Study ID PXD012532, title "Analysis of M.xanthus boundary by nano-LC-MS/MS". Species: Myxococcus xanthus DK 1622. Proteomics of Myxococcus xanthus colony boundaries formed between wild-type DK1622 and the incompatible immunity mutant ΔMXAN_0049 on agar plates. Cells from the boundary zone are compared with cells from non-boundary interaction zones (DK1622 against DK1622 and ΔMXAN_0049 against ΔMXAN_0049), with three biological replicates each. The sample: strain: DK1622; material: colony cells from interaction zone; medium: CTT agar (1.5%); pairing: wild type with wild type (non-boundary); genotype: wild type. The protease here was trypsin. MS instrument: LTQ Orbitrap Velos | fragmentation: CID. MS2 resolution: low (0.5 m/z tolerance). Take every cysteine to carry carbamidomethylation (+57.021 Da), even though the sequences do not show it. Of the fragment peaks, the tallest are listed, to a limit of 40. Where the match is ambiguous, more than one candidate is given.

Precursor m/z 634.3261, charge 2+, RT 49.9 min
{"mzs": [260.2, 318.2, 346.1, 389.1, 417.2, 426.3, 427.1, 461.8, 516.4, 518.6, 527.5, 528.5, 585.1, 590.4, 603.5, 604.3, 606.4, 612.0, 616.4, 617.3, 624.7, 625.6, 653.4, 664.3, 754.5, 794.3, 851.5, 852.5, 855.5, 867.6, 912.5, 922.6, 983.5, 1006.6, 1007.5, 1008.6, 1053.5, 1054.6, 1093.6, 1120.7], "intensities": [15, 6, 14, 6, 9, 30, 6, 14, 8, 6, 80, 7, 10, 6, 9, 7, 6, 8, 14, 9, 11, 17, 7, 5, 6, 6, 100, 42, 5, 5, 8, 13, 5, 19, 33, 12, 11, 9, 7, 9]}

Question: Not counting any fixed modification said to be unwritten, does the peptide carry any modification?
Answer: Modifications to report: none.

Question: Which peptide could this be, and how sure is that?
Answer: VDMAPTHEVLR
Match confidence: secure, 99%

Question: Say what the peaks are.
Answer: 346.1 is b3+; 389.1 is a4+; 417.2 is b4+; 426.3 is y7++; 461.8 is y8++; 516.4 is y4+; 527.5 is y9++; 585.1 is y10++; 625.6 is precursor-H2O++; 653.4 is y5+; 754.5 is y6+; 851.5 is y7+; 852.5 is y7+ isotope; 922.6 is y8+; 1053.5 is y9+; 1054.6 is y9+ isotope; 1093.6 is b10+

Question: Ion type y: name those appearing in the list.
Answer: y4, y5, y6, y7, y8, y9 and y10.